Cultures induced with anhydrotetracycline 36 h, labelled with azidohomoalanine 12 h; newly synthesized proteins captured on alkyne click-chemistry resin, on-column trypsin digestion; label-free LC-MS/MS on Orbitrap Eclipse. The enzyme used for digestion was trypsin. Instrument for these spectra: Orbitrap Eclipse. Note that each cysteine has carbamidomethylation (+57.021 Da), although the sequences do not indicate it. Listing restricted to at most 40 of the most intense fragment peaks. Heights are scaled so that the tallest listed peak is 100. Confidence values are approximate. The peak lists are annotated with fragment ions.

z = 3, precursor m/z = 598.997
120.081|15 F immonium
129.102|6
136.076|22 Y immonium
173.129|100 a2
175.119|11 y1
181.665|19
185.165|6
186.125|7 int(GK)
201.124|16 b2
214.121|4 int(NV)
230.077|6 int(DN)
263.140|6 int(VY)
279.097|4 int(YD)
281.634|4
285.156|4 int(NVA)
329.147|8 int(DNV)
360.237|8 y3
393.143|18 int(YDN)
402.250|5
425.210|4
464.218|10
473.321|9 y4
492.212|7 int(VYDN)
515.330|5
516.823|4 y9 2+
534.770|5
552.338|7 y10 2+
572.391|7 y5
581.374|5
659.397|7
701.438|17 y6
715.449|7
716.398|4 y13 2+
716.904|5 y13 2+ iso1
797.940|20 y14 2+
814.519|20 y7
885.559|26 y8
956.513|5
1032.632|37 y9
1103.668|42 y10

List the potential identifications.
TVYDNVAFALEVIGKR (high, 99%)

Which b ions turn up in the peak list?
b2.

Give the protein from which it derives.
Cell division ATP-binding protein FtsE (ftsE, O05779), residues 97 to 112.